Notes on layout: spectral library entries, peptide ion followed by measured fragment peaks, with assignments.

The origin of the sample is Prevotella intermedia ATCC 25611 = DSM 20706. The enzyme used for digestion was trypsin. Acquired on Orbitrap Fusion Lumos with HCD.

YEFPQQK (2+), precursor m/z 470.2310
84.044 1 imm E-H2O
84.080 5 imm K-NH3
86.096 11
101.071 5 imm Q
102.054 3 imm E
115.086 2
119.049 2
120.080 17 imm F
129.102 8 y1-H2O
130.086 3 y1-NH3
136.075 100 imm Y
147.043 4
147.112 5 y1
175.118 3
178.245 4
183.149 2
199.180 4
202.085 6
217.133 3 internal-FP-CO
226.118 9 internal-PQ
231.112 1
243.145 2
245.128 3 internal-FP
247.107 2
249.123 1
250.645 5 y4²⁺
257.160 5 y2-H2O
258.144 10 y2-NH3
258.159 1
265.101 2
265.118 59 a2
265.134 1
275.171 13 y2
280.111 3
293.113 40 b2
324.178 2 y5²⁺
354.177 10 internal-PQQ
367.209 1
372.187 1
373.187 3 internal-FPQ
385.218 6 y3-H2O
386.202 9 y3-NH3
390.213 2
403.229 5 y3
405.223 2
440.180 2 b3
465.244 4
482.272 3 y4-H2O
483.256 4 y4-NH3
500.239 2
500.281 52 y4
500.325 1
501.243 4 internal-FPQQ
505.251 2
629.339 6
633.307 3
647.349 43 y5
650.287 4
711.346 2
714.285 5
758.379 5 y6-H2O
776.391 10 y6
780.374 2
889.005 1
Estimated probability: 0.99

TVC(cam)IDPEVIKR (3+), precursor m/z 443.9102
100.112 2
101.071 7
110.071 2
120.080 2
128.107 5
129.102 5
133.043 12 imm C(cam)
155.118 6
161.038 3
173.116 2
173.119 3
173.128 100 a2
175.119 11 y1
178.241 4
183.112 4 b2-H2O
185.092 1 internal-DP-CO
199.107 2 internal-PE-CO
201.105 3
201.123 14 b2
213.087 1 internal-DP
227.102 5 internal-PE
228.116 1
229.100 8
229.118 2 internal-ID
246.127 65 internal-C(cam)I-CO
246.141 3
248.122 2
260.105 2 internal-VC(cam)
270.145 2
272.173 1
274.122 11 internal-C(cam)I
303.214 5 y2
310.103 2
326.171 4 internal-IDP
327.130 3
337.746 1
342.129 2 internal-DPE
345.139 2
353.223 3
361.152 3 b3
371.138 3
371.234 43 y6²⁺
377.205 3 y9³⁺
379.710 1
389.148 18 internal-C(cam)ID
416.297 10 y3
426.200 2
428.747 10 y7²⁺
430.640 1
485.290 3 y8²⁺
515.366 14 y4
556.301 3 y9-H2O²⁺
557.296 2
565.305 7 y9²⁺
644.408 8 y5
724.438 2 y6-NH3
741.460 77 y6
742.395 2
784.821 1
839.463 3 y7-NH3
856.487 36 y7
907.150 1
969.574 4 y8
1308.320 1
Estimated probability: 0.99

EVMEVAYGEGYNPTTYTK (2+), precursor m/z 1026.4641
106.517 7
106.839 7
107.524 7
108.070 8
113.264 8
122.579 8
122.983 10
129.102 13 y1-H2O
134.545 8
136.075 14 imm Y
138.889 9
147.113 14 y1
171.113 10 internal-VA
172.424 10
176.377 9
178.237 23
178.246 48
201.123 34 a2
229.118 39 b2
231.112 30
248.160 12 y2
261.090 62 internal-ME
282.145 13
342.148 30 b3-H2O
354.663 13
360.158 54 b3
411.224 24 y3
463.218 17 internal-EVAY
471.192 28 b4-H2O
489.201 50 b4
512.272 22 y4
536.209 11
552.237 11
562.271 11
588.266 13 b5
628.326 11
710.371 100 y6
811.266 14
824.413 37 y7
1044.509 29
1230.563 85 y11
1393.621 53 y12
1464.660 55 y13
1543.782 13
Estimated probability: 0.99

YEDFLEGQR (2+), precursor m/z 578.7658
86.096 26 imm L/I
102.054 5 imm E
120.080 5 imm F
129.102 14
130.086 4
136.075 83 imm Y
143.117 4
147.112 11
157.133 4
169.060 9 internal-EG-H2O
169.097 4
171.112 5
175.118 8 y1
178.242 5
185.128 5
186.087 6 internal-GQ
187.071 24 internal-EG
199.180 5
202.085 5
226.118 7
235.107 4
244.129 7
254.149 15
261.155 29
265.118 58 a2
282.144 26 internal-LEG-H2O
293.112 26 b2
299.171 6
300.155 17 internal-LEG
301.114 5
325.186 8
343.162 4
353.181 8
360.198 25 y3
369.176 6
374.239 21
397.172 4
408.139 20 b3
414.197 9
422.202 4
445.276 36
467.224 4
468.208 4
485.234 5
489.241 26 y4
527.212 6
558.360 18
570.308 7
582.251 14
602.324 35 y5
673.387 25
695.336 4
749.392 34 y6
770.403 8
787.429 46
841.440 8
847.397 4 y7-NH3
858.465 48
864.419 100 y7
873.408 7
971.542 5
975.452 7 y8-H2O
993.461 21 y8
1028.571 5
Estimated probability: 0.99

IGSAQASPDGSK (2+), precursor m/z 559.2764
84.080 12 imm K-NH3
86.096 48 imm L/I
101.071 8 imm Q
129.102 50 y1-H2O
130.086 11 y1-NH3
131.081 8 internal-SA-CO
143.118 10 a2
147.112 18 y1
159.076 7 internal-SA
171.112 35 b2
175.119 8
178.246 10
197.128 6
198.087 10 internal-GSA-H2O
200.103 18 internal-AQ
213.086 5 internal-PD
216.098 6 internal-GSA
229.093 5
240.134 18 b3-H2O
257.160 5
258.145 38 b3
269.125 6 internal-SAQ-H2O
275.171 9
287.135 13 internal-SAQ
291.166 38 y3
301.187 12 a4
311.172 19 b4-H2O
325.223 12
326.145 5
329.182 8 b4
344.156 10 internal-GSAQ
357.139 8 internal-SPDG
386.185 16 y8-H2O²⁺
449.754 6
464.758 13
465.220 11 y10-H2O²⁺
493.728 7 y11-H2O²⁺
503.245 70 y5
520.292 16
524.763 8
528.806 47
540.317 5
541.278 7
550.283 8
550.772 7
569.298 5
590.277 67 y6
643.302 8 y7-H2O
661.314 100 y7
661.374 6
715.363 7
771.360 9 y8-H2O
772.347 35 y8-NH3
782.440 12
783.453 5
788.443 6
789.372 50 y8
798.400 8
860.411 31 y9
910.492 6
920.427 5
947.441 23 y10
986.450 9 y11-H2O
1004.462 64 y11
Estimated probability: 0.99